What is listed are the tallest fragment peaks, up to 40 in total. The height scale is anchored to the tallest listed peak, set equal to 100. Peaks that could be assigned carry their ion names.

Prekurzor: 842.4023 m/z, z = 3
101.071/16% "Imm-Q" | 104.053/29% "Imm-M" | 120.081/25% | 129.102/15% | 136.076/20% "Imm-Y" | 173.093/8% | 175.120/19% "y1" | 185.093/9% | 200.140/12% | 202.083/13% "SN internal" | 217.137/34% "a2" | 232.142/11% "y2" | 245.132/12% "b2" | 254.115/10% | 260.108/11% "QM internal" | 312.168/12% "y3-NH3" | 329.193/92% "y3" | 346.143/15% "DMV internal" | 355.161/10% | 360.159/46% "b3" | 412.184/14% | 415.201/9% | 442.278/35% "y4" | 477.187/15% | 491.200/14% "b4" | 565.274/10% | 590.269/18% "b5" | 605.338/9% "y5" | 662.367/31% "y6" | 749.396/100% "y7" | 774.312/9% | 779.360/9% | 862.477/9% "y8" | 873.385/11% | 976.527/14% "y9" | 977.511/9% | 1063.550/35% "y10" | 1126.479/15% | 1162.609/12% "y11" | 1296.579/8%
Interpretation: MIDMVSGQGGQMQVSNISGYLPGR (99%)
Mods: none; Chemical formula: C105H173N31O35S3; Share of listed intensity explained: 75%; Bonds covered: 15 of 23; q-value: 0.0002; Residues the ladder does not order: M1-I2, S6-Q13

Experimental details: The sample comes from Marchantia polymorpha. Enzyme used for proteolysis: trypsin. Instrument and fragmentation method: Q Exactive, HCD.